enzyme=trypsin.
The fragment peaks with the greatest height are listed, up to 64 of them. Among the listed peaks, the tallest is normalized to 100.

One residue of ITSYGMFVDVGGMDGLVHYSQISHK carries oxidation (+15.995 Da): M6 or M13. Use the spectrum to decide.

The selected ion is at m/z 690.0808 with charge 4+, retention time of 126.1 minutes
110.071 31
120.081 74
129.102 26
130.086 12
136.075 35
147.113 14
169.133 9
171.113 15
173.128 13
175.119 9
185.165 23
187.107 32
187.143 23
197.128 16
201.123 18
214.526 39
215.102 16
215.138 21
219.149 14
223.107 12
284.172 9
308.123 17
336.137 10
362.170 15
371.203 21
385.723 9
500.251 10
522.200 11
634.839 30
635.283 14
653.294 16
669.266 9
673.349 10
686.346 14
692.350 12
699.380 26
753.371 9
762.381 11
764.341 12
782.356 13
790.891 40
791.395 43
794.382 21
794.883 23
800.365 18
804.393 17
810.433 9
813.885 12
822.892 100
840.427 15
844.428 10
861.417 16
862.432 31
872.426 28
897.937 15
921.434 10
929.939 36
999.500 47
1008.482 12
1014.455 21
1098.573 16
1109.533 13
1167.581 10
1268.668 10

Looking at y15^2 at 822.892, y16^2 at 872.426 and y17^2 at 929.939, the match is with M13, not with M6. Modified at M13: ITSYGMFVDVGGM[Oxidation]DGLVHYSQISHK.

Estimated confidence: very strong
Fragment ions: 110.071: Imm-H, 120.081: Imm-F, 129.102: y1-H2O, 130.086: y1-NH3, 136.075: Imm-Y, 147.113: y1, 171.113: internal GL, 173.128: internal IS-CO, 187.107: internal VD-CO, 187.143: a2, 197.128: b2-H2O, 201.123: internal IS, 215.102: internal VD, 215.138: b2, 284.172: y2, 308.123: internal SYG, 336.137: internal GMF, 362.170: internal FVD, 371.203: y3, 500.251: y8^2, 634.839: y11^2, 635.283: b6-H2O, 653.294: b6, 692.350: y12^2, 699.380: y6, 762.381: y14-CH4SO^2, 782.356: b7-H2O, 790.891: y15-CH4SO^2, 791.395: y15-CH4SO^2+i, 794.382: y14^2, 794.883: y14^2+i, 800.365: b7, 813.885: y15-H2O^2, 822.892: y15^2, 840.427: y16-CH4SO^2, 844.428: y7-H2O, 862.432: y7, 872.426: y16^2, 897.937: y17-CH4SO^2, 921.434: y17-NH3^2, 929.939: y17^2, 999.500: y8, 1014.455: b9, 1098.573: y9, 1109.533: y20-H2O^2, 1268.668: y11